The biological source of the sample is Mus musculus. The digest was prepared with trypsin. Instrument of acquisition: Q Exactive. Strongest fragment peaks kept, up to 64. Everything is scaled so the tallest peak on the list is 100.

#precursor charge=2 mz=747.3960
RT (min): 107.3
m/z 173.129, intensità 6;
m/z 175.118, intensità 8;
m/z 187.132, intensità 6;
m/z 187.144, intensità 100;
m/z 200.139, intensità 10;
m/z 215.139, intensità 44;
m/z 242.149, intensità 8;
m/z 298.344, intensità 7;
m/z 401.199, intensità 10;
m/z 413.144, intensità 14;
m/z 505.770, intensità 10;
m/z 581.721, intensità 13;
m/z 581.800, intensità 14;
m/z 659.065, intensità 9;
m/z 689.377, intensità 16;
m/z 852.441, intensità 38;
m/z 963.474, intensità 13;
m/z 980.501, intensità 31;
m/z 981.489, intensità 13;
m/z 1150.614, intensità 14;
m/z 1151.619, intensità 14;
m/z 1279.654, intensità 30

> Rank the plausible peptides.
#1 TLEGIQYDNSLLK (99%)

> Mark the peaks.
187.144: a_2 | 215.139: b_2 | 242.149: int. IQ | 401.199: b_4 | 689.377: y_6 | 852.441: y_7 | 963.474: y_8-NH3 | 980.501: y_8 | 1150.614: y_10 | 1151.619: y_10 iso1 | 1279.654: y_11

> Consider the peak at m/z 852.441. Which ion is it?
What appears at m/z 852.441 is y_7, namely the last 7 residues (YDNSLLK), charge 1+.